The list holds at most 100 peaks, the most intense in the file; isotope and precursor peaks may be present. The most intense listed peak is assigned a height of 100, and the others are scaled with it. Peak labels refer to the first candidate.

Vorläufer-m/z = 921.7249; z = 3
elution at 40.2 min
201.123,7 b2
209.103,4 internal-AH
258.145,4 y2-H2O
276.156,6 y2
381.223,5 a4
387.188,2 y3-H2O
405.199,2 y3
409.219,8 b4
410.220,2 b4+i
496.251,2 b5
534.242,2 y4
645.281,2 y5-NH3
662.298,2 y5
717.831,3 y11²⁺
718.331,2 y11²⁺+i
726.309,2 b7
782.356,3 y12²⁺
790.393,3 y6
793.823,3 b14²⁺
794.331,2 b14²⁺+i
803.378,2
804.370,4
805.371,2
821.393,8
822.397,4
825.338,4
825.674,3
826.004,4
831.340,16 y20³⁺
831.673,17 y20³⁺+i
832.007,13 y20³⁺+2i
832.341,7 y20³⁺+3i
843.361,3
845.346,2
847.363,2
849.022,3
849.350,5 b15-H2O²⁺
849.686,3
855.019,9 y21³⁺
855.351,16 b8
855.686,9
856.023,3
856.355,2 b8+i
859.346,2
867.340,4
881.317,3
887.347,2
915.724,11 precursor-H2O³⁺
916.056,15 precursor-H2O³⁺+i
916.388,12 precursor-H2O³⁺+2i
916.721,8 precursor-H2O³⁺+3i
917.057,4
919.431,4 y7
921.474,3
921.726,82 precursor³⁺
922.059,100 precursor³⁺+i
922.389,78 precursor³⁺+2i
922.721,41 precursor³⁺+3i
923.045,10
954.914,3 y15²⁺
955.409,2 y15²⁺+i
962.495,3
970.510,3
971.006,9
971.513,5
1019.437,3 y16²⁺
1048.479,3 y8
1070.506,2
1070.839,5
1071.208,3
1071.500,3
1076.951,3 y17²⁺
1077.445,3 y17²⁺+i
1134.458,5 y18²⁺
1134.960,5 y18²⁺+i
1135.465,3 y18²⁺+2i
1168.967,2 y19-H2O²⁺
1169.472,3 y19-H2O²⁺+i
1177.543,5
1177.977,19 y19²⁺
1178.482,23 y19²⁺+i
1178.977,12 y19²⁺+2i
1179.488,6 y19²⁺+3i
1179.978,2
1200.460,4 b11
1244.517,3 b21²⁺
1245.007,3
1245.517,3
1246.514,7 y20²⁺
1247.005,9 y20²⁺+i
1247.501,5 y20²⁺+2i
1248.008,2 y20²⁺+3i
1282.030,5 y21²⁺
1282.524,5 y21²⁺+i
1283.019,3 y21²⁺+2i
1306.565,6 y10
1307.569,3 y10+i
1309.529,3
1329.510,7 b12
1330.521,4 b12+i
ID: SLAHSDDESEEEKEEEEKQEEEK
How sure: 0.99
Mass error: +0.1 ppm; Explained intensity: 83%; Backbone bonds with an ion: 18 of 22

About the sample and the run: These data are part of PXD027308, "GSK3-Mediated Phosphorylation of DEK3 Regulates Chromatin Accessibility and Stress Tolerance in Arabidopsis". Sample: Arabidopsis thaliana. Experimental condition: material: seedling nuclei; time: 10 days old; genotype: DEK3-GFP wild type; treatment: GFP immunoprecipitation; extract: anti-GFP pull-down of cross-linked nuclear extract. The proteins had been digested by trypsin. Acquired on Q Exactive with HCD.